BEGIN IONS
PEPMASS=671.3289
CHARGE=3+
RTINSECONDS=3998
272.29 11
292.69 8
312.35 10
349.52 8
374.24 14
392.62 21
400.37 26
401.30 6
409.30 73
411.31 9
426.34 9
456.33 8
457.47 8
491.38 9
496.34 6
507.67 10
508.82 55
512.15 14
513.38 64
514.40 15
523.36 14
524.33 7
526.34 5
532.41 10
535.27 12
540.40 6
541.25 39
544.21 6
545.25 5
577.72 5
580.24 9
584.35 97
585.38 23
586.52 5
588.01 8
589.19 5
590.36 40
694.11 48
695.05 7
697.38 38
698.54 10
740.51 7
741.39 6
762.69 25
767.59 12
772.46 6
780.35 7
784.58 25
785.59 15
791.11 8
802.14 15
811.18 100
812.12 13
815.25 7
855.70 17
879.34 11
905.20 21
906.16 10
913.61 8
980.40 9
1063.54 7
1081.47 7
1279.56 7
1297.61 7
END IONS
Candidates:
- EDM(+15.99)PHGDVTTESLALKPR - 0.99
Mods: oxidation on M3 | Elemental formula: C84H138N24O31S | Mass error: -1.6 ppm | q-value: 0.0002 | From protein: Probable nicotinate-nucleotide pyrophosphorylase [carboxylating] (B9G79_05505, A0A1Z3N6E7) | Protein's organism: Bdellovibrio bacteriovorus
Ions assigned: 272.29 y2; 292.69 y5++; 349.52 y6++; 374.24 b3-H2O; 400.37 y3; 401.30 y3 iso1; 496.34 y4-NH3; 507.67 y9++; 508.82 y14+++; 513.38 y4; 514.40 y4 iso1; 541.25 y15+++ or b10-H2O++; 584.35 y5; 585.38 y5 iso1; 590.36 y16+++; 694.11 y13++; 697.38 y6; 698.54 y6 iso1; 762.69 y14++; 767.59 y7-NH3; 780.35 b7-H2O; 784.58 y7; 785.59 y7 iso1; 802.14 y15-H2O++; 811.18 y15++; 879.34 b8-H2O; 913.61 y8; 980.40 b9-H2O; 1081.47 b10-H2O; 1297.61 b12-H2O

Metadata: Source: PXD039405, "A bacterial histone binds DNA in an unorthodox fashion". Sample details: organism: Bdellovibrio bacteriovorus; material: cells; extract: sucrose gradient top fraction (soluble cytosolic proteins); method: LTQ Orbitrap Velos, CID, 120 min stepped gradient. Digestion protease: trypsin. Fragmentation by CID. Low-resolution MS/MS; allow 0.5 m/z on fragment masses.